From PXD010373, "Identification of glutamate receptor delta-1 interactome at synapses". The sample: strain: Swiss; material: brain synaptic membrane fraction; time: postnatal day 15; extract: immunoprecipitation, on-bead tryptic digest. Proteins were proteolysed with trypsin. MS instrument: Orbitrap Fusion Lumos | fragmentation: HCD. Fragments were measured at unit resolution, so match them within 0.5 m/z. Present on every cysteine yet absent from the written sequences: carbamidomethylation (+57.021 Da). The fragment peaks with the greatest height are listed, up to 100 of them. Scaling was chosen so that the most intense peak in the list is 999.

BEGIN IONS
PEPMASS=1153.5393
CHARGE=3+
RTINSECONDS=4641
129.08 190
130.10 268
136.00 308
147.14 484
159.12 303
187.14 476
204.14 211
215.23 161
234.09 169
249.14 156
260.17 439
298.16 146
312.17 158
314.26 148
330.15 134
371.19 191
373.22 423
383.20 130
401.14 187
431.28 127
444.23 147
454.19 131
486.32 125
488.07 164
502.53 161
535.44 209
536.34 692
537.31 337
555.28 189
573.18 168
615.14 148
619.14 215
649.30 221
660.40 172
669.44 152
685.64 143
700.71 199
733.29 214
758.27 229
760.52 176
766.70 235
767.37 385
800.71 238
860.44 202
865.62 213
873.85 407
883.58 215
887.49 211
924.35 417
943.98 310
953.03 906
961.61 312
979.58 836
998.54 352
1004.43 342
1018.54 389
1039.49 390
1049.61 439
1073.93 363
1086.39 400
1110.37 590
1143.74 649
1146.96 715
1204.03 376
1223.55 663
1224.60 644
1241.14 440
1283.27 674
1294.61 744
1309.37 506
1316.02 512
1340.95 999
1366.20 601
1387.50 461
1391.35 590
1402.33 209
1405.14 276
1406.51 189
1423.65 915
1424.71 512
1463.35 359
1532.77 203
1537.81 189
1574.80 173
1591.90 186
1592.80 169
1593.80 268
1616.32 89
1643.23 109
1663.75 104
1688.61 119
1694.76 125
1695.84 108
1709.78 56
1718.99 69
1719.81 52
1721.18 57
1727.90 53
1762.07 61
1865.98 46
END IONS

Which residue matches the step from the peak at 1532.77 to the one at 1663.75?
Measured gap 130.98 versus residue mass 131.04: a match to methionine (M).

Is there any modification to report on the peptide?
Negative.

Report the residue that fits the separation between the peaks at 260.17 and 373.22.
The gap amounts to 113.05; the matching residue is leucine or isoleucine (L/I) at residue mass 113.08.

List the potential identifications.
SAYNVNHPNYGTVDMTTGIEADESENIYLIK [secure]

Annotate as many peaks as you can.
1423.65 -> y12 | 953.03 -> b18-H2O++ | 979.58 -> y8 | 1294.61 -> y11 | 536.34 -> y4 | 1223.55 -> y10 | 1224.60 -> y10 isotope | 1424.71 -> y12 isotope | 147.14 -> y1 | 187.14 -> y3++ | 260.17 -> y2 | 373.22 -> y3 | 924.35 -> b17-H2O++ | 873.85 -> b16-H2O++ | 1018.54 -> b19++ | 1073.93 -> b20-H2O++ | 136.00 -> imm. Y | 159.12 -> b2 | 130.10 -> y1-NH3 | 1593.80 -> y14 | 649.30 -> b6 or y5 | 1532.77 -> b14 | 129.08 -> y1-H2O | 1694.76 -> y15 | 1695.84 -> y15 isotope | 1663.75 -> b15 | 1865.98 -> b17

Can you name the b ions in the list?
b2, b14, b15, b17 and b19.